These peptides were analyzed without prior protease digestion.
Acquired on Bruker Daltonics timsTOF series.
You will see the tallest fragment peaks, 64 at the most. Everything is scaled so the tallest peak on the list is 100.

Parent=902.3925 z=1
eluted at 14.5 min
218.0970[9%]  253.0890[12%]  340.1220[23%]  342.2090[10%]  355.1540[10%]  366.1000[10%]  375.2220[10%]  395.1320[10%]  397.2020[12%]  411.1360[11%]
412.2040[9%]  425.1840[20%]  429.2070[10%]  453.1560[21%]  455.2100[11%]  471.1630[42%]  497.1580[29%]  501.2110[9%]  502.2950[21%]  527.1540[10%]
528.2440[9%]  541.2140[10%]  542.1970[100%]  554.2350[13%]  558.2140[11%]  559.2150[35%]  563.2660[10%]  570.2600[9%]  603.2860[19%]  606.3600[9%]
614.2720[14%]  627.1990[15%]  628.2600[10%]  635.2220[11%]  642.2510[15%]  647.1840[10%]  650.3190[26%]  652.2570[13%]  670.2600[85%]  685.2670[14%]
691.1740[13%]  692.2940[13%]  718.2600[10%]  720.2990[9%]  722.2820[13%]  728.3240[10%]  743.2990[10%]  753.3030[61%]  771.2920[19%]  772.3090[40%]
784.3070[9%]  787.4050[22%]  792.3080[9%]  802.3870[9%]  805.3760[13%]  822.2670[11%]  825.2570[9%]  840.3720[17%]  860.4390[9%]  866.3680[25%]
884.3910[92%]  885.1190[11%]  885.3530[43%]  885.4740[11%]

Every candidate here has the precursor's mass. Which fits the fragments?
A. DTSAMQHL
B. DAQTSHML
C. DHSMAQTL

DHSMAQTL, labeled C.

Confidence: 99%
Fragment annotation:
542.1970	b5
884.3910	prec-H2O
670.2600	b6
753.3030	b7-H2O
885.3530	prec-NH3
471.1630	b4
650.3190	y6
340.1220	b3
787.4050	y7
453.1560	b4-H2O
771.2920	b7
642.2510	a6
652.2570	b6-H2O
253.0890	b2
563.2660	y5
743.2990	a7